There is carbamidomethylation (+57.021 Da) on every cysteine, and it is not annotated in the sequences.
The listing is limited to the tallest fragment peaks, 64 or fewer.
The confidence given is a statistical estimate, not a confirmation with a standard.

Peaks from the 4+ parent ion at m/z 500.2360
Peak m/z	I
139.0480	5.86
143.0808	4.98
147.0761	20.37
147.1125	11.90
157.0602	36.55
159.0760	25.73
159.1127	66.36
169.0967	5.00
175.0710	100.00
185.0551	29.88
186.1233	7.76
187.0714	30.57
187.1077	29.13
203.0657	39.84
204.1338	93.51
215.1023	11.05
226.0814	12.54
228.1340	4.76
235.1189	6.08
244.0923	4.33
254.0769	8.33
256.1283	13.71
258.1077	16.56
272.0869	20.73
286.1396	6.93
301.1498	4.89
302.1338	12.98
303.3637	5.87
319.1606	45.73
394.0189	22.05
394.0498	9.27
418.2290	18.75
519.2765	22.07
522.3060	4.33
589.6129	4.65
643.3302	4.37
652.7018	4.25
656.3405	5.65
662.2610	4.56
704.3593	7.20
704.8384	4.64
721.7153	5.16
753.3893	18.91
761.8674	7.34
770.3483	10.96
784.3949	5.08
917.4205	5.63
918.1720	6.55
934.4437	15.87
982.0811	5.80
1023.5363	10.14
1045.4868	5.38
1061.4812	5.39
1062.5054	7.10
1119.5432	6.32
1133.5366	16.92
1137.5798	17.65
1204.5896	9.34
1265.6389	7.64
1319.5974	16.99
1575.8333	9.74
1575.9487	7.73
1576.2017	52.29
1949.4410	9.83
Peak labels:
a2 175.07
y2 204.13
y3 319.16
b2 203.07
internal-DA 187.07
b2-18 185.06
y2-17 187.11
internal-DA-28 159.08
y5 519.28
b3-18 272.09
y7 753.39
y4 418.23
y10 1137.58
internal-DAA 258.11
y3-17 302.13
y1 147.11
internal-VD 215.10
y9 1023.54
y2-18 186.12
y11 1265.64
y14^2+ 761.87
y13^2+ 704.36
internal-VDA 286.14
internal-PH 235.12
y6 656.34
internal-AA 143.08
y3-18 301.15
b7 662.26
Proposed sequence: DSSSVDAAQNNRPHTVDGK, very high
Modifications: none
Formula: C79H128N28O33
Monoisotopic mass: 1996.9199 Da
Matched intensity: 58%
Bonds covered: 14 of 18
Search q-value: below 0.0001
Protein: Putative heterogeneous nuclear ribonucleoprotein (A0A3Q0KF16)
Residues the ladder does not order: D1-S2, S3-V5, N11-R12

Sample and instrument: Sampled organism(s): Schistosoma mansoni. The sample: material: esophageal fragment of adult worm; time: adult, 45 days after mouse infection. Peptides were produced with trypsin as the protease. Instrument used: Q Exactive HF.